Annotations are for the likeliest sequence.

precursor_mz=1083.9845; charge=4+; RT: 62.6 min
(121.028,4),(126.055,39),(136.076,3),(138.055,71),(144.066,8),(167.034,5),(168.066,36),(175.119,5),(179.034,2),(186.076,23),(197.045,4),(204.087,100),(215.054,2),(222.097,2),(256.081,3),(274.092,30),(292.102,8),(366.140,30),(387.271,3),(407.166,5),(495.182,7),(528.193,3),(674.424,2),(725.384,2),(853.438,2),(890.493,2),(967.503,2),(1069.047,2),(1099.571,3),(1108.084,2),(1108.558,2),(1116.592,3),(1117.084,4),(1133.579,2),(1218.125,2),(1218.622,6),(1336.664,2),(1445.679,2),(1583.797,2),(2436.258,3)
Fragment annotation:
175.119  y1 +R
387.271  y3 +LV
674.424  y6 +STV
890.493  y8 +TD
1133.579  y10 +NE
725.384  b7
853.438  b8 +Q
1099.571  b10 +FV
138.055  HexNAc fragment
144.066  HexNAc fragment
168.066  HexNAc-2H2O
186.076  HexNAc-H2O
204.087  HexNAc
274.092  NeuAc-H2O
292.102  NeuAc
366.140  HexHexNAc
528.193  Hex2HexNAc
1116.592  Y0²⁺
1218.125  Y1²⁺
1218.622  Y1²⁺ 13C
Rank 1: LDAPTNLQFVNETDSTVLVR with an N-glycan of about 2101 Da, composition not settled
Chance of being right: 90%
Other candidates: nothing close

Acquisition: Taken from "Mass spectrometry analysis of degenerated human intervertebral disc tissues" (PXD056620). Sample organism: Homo sapiens. Digestion was done with trypsin. Fragmentation: HCD; instrument: Q Exactive HF.